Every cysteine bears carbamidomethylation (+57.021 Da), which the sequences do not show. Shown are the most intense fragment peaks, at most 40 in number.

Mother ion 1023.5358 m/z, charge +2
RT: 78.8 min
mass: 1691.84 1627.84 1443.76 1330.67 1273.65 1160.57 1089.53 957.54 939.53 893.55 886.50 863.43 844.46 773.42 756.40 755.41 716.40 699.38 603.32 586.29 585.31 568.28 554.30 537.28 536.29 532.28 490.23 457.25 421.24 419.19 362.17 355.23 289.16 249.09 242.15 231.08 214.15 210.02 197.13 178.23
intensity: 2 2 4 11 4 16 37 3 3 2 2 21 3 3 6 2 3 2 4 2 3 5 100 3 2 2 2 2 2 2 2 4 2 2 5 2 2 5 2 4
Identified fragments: y3+ = 289.16, y5+ = 457.25, y6+ = 554.30, y9+ = 863.43, y11+ = 1089.53, y12+ = 1160.57, y13+ = 1273.65, y14+ = 1330.67, y15+ = 1443.76, y17+ = 1691.84, b2+ = 242.15, b3+ = 355.23, b5+ = 603.32, b6+ = 716.40, b7+ = 773.42, b8+ = 886.50, b9+ = 957.54, y6-NH3+ = 537.28, y17-CH4SO+ = 1627.84, b5-H2O+ = 585.31, b5-NH3+ = 586.29, b6-NH3+ = 699.38, b7-H2O+ = 755.41, b7-NH3+ = 756.40, b9-CH4SO+ = 893.55, b9-H2O+ = 939.53, a2+ = 214.15, int(TM(+15.99)-H2O) = 231.08, int(TM(+15.99)) = 249.09, int(ITM(+15.99)) = 362.17, int(TM(+15.99)LG) = 419.19
Best candidate: QLITM(+15.99)LGLAPEPPDPPAGGR (confidence 99%)
Modifications: oxidation on M5; Theoretical neutral mass: 2045.0616 Da; Precursor error: -2.2 ppm; Backbone bonds with an ion: 11 of 19; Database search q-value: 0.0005; Precursor neutral mass: 2045.057 Da

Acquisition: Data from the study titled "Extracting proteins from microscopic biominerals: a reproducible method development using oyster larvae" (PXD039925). The material is from Magallana hongkongensis. Method development for extracting proteins from microscopic biominerals, using the larval shells of the Hong Kong oyster. Shell proteins were extracted and analysed by bottom-up proteomics to establish a reproducible workflow. Experimental condition: material: larval shell; time: larva. The digestion used trypsin. Instrument: Orbitrap Fusion Lumos, HCD.